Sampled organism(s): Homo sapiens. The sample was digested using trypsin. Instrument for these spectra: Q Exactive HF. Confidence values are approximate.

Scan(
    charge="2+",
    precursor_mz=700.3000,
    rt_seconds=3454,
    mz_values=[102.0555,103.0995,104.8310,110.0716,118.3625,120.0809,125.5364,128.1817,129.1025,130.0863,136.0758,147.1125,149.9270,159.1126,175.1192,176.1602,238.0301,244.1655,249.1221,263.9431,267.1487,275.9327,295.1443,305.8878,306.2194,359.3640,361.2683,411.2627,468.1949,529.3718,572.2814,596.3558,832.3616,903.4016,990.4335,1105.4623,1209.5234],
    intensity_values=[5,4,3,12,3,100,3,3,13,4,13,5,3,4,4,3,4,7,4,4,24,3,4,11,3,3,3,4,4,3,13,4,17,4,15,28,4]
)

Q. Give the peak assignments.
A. immonium F (120.0809); y(9) (1105.4623); a(2) (267.1487); y(6) (832.3616); y(8) (990.4335); immonium Y (136.0758); y(4) (572.2814); immonium E (102.0555); y(1) (175.1192); y(7) (903.4016); b(2) (295.1443)

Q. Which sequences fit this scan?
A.
1. FFDSAMESYFR | near certain

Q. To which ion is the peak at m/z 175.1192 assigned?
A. Ion: y(1). m/z: 175.1192. Corresponds to the last residue (R), charge 1+.

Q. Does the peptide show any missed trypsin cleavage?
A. Missed cleavages: none.

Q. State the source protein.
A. Phospholipid transfer protein (PLTP, P55058), residues 272 to 282.

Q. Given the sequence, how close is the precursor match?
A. That is an error of -4.3 ppm, since the calculated m/z is 700.3030.